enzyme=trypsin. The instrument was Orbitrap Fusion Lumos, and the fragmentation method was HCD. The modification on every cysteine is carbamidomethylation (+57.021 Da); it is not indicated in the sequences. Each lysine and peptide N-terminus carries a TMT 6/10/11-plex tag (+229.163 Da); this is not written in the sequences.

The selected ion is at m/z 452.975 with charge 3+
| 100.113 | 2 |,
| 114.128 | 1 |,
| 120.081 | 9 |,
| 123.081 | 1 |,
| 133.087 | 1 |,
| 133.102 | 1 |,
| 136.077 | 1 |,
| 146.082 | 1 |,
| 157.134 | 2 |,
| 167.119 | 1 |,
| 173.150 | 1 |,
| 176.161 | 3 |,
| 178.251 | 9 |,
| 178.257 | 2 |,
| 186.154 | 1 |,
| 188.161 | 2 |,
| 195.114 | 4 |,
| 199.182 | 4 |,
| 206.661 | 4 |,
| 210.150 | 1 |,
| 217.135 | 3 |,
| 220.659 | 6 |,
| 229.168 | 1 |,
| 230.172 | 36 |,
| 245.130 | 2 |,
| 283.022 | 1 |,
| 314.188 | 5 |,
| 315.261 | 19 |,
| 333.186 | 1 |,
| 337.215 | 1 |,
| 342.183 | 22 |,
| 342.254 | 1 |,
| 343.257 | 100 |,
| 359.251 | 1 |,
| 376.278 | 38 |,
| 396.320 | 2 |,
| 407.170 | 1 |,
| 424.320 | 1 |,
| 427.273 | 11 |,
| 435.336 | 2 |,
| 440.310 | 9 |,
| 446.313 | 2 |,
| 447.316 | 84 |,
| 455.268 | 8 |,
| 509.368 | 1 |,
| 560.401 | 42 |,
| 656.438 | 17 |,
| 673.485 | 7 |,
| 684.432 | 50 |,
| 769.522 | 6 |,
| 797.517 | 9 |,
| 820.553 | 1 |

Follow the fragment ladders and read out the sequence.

The precursor sits at m/z 452.975 with charge 3+, so the neutral mass is 1355.903 Da.

The y series is read from the C-terminus and starts from water plus a proton (19.018):
y1 376.278: +357.260 = K(+229.16)
y2 447.316: +71.038 = A
y3 560.401: +113.085 = L/I
y4 673.485: +113.084 = L/I
y5 820.553: +147.068 = F
Last y -> MH+ (whole peptide): 536.36 = a gap, left open

The b ladder begins at 1.007 (a proton) and is read from the N-terminus:
b1 343.257: +342.250 = L/I with the terminal +229.16
b2 440.310: +97.053 = P
b4 684.432: +244.122 = perhaps F + P, or L/I + M (order unknown)
b5 797.517: +113.085 = L/I
Between the last b ion and the whole peptide (MH+ - H2O): 541.38 = a gap, left open

From b 440.310, y 820.553 and the neutral mass: 97.05 = P

The assignment is IPPFIIAK, and calculation gives its mass as 1355.895 Da. The ladders do not distinguish L from I.

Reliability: 0.99
Ion assignments:
  120.081 imm. F
  167.119 PP-CO internal
  195.114 PP internal
  217.135 PF-CO internal
  230.172 intact tag
  245.130 PF internal
  315.261 a1
  342.183 PPF internal
  343.257 b1
  359.251 y1-NH3
  376.278 y1
  440.310 b2
  447.316 y2
  455.268 PPFI internal
  509.368 a3
  560.401 y3
  656.438 a4
  673.485 y4
  684.432 b4
  769.522 a5
  797.517 b5
  820.553 y5